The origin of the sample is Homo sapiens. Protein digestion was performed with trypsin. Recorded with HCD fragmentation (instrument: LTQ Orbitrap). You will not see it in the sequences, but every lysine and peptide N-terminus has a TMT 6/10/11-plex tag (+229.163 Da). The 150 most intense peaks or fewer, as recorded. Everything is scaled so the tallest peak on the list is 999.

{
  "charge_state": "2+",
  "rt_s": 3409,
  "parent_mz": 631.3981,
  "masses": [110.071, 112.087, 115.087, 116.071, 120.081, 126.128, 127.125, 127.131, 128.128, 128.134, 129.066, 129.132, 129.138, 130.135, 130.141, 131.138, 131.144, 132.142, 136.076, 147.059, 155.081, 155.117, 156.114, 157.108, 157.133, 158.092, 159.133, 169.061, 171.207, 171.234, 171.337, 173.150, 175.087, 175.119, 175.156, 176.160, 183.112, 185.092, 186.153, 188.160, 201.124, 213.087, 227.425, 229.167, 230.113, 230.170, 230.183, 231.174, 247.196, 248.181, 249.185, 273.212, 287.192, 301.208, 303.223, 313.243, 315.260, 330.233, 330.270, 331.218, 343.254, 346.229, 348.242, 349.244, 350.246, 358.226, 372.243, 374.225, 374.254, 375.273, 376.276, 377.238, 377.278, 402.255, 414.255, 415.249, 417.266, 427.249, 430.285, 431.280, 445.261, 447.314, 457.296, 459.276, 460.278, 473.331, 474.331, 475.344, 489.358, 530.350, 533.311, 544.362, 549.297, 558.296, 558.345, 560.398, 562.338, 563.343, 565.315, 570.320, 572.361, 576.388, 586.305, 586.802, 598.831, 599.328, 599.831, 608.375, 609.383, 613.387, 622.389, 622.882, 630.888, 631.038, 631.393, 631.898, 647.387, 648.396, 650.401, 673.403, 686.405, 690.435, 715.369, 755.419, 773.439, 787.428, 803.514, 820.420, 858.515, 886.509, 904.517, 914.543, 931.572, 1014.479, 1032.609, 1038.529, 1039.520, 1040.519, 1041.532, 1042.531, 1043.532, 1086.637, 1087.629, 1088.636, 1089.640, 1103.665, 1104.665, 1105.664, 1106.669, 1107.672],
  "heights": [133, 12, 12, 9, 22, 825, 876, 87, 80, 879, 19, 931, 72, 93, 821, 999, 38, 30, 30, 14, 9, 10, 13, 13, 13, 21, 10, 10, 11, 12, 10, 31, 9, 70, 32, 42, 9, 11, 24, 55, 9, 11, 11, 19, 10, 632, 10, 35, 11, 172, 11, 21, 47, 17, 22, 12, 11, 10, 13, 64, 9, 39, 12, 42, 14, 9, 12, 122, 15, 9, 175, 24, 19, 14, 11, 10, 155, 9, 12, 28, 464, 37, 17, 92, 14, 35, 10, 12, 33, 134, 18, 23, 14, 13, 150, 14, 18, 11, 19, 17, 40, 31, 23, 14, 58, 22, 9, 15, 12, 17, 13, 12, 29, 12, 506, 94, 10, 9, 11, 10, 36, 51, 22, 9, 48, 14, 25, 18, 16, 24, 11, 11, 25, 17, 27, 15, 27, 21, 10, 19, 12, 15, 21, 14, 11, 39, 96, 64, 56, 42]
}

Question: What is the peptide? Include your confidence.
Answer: TQINSLK
Estimated confidence: 0.99

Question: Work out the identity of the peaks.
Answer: {"131.14": "reporter ion", "129.13": "reporter ion", "128.13": "reporter ion", "127.13": "reporter ion", "126.13": "reporter ion", "130.14": "reporter ion", "230.17": "cleaved tag", "631.39": "prec^2", "376.28": "y_1", "631.90": "prec^2 M+1", "130.14": "reporter ion", "459.28": "b_2", "127.13": "reporter ion", "128.13": "reporter ion", "129.14": "reporter ion", "331.22": "b_1", "690.44": "y_4", "773.44": "b_5", "572.36": "b_3", "131.14": "reporter ion", "686.41": "b_4", "231.17": "cleaved tag M+1", "489.36": "y_2", "576.39": "y_3", "132.14": "reporter ion M+1", "431.28": "a_2", "931.57": "y_6", "803.51": "y_5", "886.51": "b_6", "544.36": "a_3", "303.22": "a_1", "377.28": "y_1 M+1", "457.30": "y_6-H2O^2", "460.28": "b_2 M+1", "622.39": "prec-H2O^2", "622.88": "prec-NH3^2", "914.54": "y_6-NH3", "673.40": "y_4-NH3", "755.42": "b_5-H2O"}

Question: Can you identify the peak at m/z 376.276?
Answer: Peak at m/z 376.276, assigned y_1: the last residue (K), charge 1+.